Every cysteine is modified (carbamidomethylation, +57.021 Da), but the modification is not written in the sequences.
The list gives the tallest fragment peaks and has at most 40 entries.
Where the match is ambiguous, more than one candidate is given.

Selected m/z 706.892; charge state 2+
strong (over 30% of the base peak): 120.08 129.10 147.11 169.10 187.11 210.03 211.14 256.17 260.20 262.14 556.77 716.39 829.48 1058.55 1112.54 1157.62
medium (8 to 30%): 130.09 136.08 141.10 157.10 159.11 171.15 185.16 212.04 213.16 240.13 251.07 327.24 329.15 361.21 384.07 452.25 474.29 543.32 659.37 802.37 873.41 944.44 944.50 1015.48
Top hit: VGVVNDLGGQLVDK
Match probability: 0.99
PTMs: none
Theoretical neutral mass: 1411.7671 Da
Share of listed intensity explained: 51%
Bonds covered: 11 of 13
Species: Porites lobata
Neutral mass: 1411.769 Da
Stretches of unproven order: V1-G2, G9-Q10
Peak identities:
256.17: b_3
1058.55: y_10
716.39: y_7
262.14: y_2
147.11: y_1
829.48: y_8
129.10: a_2
1157.62: y_11
157.10: b_2
944.50: y_9
361.21: y_3
213.16: internal-LV
329.15: internal-VND
130.09: y_1-NH3
659.37: y_6
474.29: y_4
185.16: internal-LV-CO
452.25: b_5-NH3

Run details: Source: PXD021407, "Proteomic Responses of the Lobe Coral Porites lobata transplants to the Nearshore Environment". The biological source of the sample is Porites lobata. Recorded for this sample: material: coral fragment; extract: host S9 post-mitochondrial protein fraction, tryptic digest. The proteins were cleaved with trypsin. Spectra from Q Exactive, fragmentation method HCD.